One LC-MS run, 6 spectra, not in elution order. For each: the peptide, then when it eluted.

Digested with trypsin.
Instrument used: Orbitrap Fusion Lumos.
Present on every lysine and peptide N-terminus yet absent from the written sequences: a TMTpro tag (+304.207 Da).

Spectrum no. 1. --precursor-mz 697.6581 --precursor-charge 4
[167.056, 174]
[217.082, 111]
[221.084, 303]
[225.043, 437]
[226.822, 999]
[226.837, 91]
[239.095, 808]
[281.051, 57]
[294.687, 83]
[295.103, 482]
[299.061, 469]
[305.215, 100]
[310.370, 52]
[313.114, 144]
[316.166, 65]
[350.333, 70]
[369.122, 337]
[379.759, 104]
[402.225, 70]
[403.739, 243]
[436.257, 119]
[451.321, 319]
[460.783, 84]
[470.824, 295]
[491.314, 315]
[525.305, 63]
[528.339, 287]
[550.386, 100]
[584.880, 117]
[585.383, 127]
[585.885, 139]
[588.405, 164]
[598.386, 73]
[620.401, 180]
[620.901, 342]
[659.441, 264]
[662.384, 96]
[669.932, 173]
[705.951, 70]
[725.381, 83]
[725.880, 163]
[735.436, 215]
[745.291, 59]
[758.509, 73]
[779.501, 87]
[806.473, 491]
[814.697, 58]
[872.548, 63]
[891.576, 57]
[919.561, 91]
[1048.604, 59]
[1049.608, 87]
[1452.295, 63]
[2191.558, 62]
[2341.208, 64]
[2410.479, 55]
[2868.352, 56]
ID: SVPFALESENAVALN(+0.98)GKK [confident]
Annotation: 305.215 [cleaved tag], 316.166 [internal-PFA], 451.321 [y1], 470.824 [y3++], 491.314 [b2], 528.339 [y4++], 584.880 [y5++], 585.383 [y5++ iso1], 585.885 [y5++ iso2], 620.401 [y6++], 669.932 [y7++], 735.436 [b4], 806.473 [b5], 919.561 [b6], 1048.604 [b7]
Recorded at 76.2 min

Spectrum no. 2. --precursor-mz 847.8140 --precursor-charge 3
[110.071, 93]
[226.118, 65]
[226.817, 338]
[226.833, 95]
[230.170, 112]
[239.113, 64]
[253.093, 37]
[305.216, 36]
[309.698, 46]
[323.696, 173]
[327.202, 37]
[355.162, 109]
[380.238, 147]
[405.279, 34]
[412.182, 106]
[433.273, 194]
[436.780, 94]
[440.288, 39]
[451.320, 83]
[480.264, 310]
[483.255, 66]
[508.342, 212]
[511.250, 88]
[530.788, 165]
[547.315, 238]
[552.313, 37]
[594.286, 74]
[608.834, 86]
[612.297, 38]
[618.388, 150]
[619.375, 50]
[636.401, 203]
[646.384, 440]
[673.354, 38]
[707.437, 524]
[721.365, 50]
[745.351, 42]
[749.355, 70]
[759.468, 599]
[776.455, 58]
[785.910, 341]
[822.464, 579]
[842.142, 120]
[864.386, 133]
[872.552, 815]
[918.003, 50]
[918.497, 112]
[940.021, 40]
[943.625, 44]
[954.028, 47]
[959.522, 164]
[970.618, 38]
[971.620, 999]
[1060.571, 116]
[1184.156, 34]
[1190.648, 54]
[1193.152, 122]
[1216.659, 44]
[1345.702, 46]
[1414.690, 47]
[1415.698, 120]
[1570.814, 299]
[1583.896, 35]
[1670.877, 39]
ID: QNVLLVPQEGVTHN(+0.98)AQGK [confident]
Annotation: 110.071 [immonium H], 226.118 [internal-PQ], 239.113 [internal-TH], 253.093 [internal-HN(+0.98)], 305.216 [cleaved tag], 327.202 [internal-NVL], 355.162 [internal-PQE], 405.279 [a1], 412.182 [internal-PQEG], 433.273 [b1], 440.288 [internal-NVLL], 451.320 [y1], 480.264 [y6++], 508.342 [y2], 511.250 [internal-PQEGV], 530.788 [y7++], 547.315 [b2], 608.834 [y9++], 612.297 [internal-PQEGVT], 618.388 [a3], 619.375 [y3-NH3], 636.401 [y3], 646.384 [b3], 673.354 [y10++], 707.437 [y4], 759.468 [b4], 785.910 [y12++], 822.464 [y5], 842.142 [precursor-NH3+++], 872.552 [b5], 918.003 [b14++], 940.021 [y15-NH3++], 943.625 [a6], 959.522 [y6], 971.620 [b6], 1060.571 [y7], 1216.659 [y9], 1345.702 [y10], 1570.814 [y12]
Recorded at 62.8 min

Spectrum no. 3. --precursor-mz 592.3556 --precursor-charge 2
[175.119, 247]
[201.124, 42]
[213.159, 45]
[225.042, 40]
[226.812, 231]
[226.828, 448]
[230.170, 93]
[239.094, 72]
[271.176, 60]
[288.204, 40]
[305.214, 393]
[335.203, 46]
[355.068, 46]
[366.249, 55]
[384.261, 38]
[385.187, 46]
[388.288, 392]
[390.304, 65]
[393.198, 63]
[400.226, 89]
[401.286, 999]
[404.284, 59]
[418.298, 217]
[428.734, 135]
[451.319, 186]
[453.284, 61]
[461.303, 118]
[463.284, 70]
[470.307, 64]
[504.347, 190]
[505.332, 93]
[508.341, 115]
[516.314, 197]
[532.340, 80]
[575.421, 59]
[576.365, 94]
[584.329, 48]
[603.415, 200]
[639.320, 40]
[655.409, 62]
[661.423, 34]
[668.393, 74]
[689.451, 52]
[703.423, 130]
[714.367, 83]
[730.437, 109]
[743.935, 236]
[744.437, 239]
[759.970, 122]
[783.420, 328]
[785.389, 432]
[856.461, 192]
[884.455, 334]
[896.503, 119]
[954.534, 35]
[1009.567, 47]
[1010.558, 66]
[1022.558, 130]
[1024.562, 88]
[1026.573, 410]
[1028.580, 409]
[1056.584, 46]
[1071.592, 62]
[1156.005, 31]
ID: ISYN(+0.98)LLR [confident]
Annotation: 175.119 [y1], 271.176 [y2-NH3], 288.204 [y2], 305.214 [cleaved tag], 384.261 [y3-NH3], 390.304 [a1], 401.286 [y3], 418.298 [b1], 505.332 [b2], 516.314 [y4], 668.393 [b3], 783.420 [b4], 896.503 [b5]
Recorded at 68.3 min

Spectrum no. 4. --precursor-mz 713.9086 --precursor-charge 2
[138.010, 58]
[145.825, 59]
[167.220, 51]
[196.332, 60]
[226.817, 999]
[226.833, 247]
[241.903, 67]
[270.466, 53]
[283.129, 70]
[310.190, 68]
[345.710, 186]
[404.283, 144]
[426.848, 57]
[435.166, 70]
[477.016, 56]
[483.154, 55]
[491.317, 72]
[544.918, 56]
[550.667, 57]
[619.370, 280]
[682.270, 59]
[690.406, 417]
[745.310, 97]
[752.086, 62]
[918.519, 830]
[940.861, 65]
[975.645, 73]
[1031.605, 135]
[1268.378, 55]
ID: VSQALDILTY [confident]
Annotation: 283.129 [y2], 404.283 [b1], 491.317 [b2], 619.370 [b3], 690.406 [b4], 918.519 [b6], 1031.605 [b7]
Recorded at 88.7 min

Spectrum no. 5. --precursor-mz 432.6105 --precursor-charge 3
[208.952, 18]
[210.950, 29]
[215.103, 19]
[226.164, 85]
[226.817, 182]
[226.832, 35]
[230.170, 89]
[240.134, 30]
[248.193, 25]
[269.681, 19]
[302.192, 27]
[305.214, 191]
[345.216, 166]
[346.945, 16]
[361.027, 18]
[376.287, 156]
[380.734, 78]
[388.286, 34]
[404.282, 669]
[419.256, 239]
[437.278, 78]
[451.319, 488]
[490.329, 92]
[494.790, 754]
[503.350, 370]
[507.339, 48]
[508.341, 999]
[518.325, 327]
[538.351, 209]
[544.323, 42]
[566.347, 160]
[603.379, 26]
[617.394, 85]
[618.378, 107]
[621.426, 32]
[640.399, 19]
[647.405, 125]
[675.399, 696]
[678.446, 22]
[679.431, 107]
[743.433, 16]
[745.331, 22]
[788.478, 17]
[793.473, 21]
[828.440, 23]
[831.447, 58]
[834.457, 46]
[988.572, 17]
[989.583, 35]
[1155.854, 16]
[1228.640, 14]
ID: VVN(+0.98)GLGK [fairly confident]
Annotation: 215.103 [internal-VN(+0.98)], 226.164 [y1++], 305.214 [cleaved tag], 376.287 [a1], 404.282 [b1], 451.319 [y1], 490.329 [y2-H2O], 503.350 [b2], 508.341 [y2], 618.378 [b3], 621.426 [y3], 647.405 [a4], 675.399 [b4], 678.446 [y4], 788.478 [b5], 793.473 [y5]
Recorded at 56.3 min

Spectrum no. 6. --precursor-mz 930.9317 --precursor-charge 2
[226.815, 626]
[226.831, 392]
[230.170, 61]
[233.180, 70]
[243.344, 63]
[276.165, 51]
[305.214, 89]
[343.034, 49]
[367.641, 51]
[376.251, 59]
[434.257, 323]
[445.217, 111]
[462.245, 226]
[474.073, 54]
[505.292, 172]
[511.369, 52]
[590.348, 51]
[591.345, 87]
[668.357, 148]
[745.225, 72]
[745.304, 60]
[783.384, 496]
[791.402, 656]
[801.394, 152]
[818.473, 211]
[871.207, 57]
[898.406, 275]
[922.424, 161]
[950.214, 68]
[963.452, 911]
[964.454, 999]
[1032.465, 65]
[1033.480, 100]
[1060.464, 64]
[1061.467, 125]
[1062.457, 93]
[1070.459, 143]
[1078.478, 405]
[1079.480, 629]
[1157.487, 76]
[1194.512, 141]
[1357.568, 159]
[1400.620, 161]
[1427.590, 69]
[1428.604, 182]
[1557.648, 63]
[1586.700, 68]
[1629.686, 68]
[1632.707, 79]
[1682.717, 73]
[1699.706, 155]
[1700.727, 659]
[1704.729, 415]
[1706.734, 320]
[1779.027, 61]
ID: EAYDN(+0.98)GDSIEWTR [confident]
Annotation: 276.165 [y2], 305.214 [cleaved tag], 434.257 [b1], 445.217 [y3-NH3], 462.245 [y3], 505.292 [b2], 668.357 [b3], 783.384 [b4], 791.402 [y6], 898.406 [b5], 922.424 [precursor-NH3++], 963.452 [y8], 964.454 [y8 iso1], 1060.464 [y9-H2O], 1070.459 [b7], 1078.478 [y9], 1157.487 [b8], 1427.590 [y12]
Recorded at 57.8 min